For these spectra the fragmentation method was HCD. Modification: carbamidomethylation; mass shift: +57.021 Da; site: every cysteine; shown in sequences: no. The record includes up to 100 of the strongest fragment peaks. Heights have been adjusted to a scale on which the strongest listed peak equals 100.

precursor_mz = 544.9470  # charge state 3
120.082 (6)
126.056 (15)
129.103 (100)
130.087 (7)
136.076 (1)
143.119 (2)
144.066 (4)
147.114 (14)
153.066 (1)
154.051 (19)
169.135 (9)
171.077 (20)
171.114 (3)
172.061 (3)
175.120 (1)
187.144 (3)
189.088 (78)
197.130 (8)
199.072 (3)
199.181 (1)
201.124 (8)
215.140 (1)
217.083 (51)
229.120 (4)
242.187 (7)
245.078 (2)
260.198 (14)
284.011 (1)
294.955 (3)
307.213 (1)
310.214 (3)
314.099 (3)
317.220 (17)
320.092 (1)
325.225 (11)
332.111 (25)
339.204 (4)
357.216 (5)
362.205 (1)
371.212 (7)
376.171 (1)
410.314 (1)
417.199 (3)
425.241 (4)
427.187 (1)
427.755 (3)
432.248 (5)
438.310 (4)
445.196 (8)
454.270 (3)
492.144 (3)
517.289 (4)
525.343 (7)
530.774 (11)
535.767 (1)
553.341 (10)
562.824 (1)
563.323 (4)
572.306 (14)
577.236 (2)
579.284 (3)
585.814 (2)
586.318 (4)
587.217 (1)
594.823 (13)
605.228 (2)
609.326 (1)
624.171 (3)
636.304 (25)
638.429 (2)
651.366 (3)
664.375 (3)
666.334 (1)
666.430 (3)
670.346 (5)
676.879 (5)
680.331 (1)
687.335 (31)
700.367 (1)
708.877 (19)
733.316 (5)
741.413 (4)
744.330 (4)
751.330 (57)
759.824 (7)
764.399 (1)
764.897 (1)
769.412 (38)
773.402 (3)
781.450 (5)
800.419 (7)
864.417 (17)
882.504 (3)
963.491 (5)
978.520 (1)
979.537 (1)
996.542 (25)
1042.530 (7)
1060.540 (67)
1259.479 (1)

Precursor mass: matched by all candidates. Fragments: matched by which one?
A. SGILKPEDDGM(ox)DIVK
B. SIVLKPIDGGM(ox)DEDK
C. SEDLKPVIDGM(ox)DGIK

C

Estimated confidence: very strong, 99%
Fragment assignments:
- 129.103: y(1)-H2O
- 189.088: a(2)
- 1060.540: y(10)
- 751.330: y(7)
- 217.083: b(2)
- 769.412: b(7)
- 687.335: y(7)-CH4SO
- 636.304: y(6)
- 996.542: y(10)-CH4SO
- 332.111: b(3)
- 708.877: y(13)²⁺
- 864.417: y(8)
- 317.220: y(3)
- 147.114: y(1)
- 260.198: y(2)
- 572.306: y(6)-CH4SO
- 594.823: y(11)²⁺
- 325.225: int KPV
- 530.774: y(10)²⁺
- 169.135: int PV-CO
- 197.130: int PV
- 201.124: int DL-CO
- 445.196: b(4)
- 242.187: y(2)-H2O
- 1042.530: y(10)-H2O
- 800.419: y(8)-CH4SO
- 130.087: y(1)-NH3
- 432.248: y(4)
- 733.316: y(7)-H2O
- 676.879: y(13)-CH4SO²⁺
- 357.216: int DLK
- 670.346: b(6)
- 963.491: y(9)
- 425.241: int PVID
- 438.310: int LKPV
- 229.120: int DL
- 579.284: y(5)
- 199.072: b(2)-H2O
- 310.214: int PVI
- 773.402: y(14)²⁺
- 651.366: y(12)²⁺
- 882.504: b(8)
- 454.270: int DLKP
- 417.199: a(4)
- 171.114: int GI
- 314.099: b(3)-H2O
- 245.078: int ED
- 143.119: int GI-CO
- 585.814: y(11)-H2O²⁺
- 376.171: y(7)²⁺
- 764.897: y(14)-H2O²⁺+i
- 562.824: y(11)-CH4SO²⁺
- 700.367: y(13)-NH3²⁺
- 320.092: int DGM(ox)
- 764.399: y(14)-H2O²⁺
- 427.187: b(4)-H2O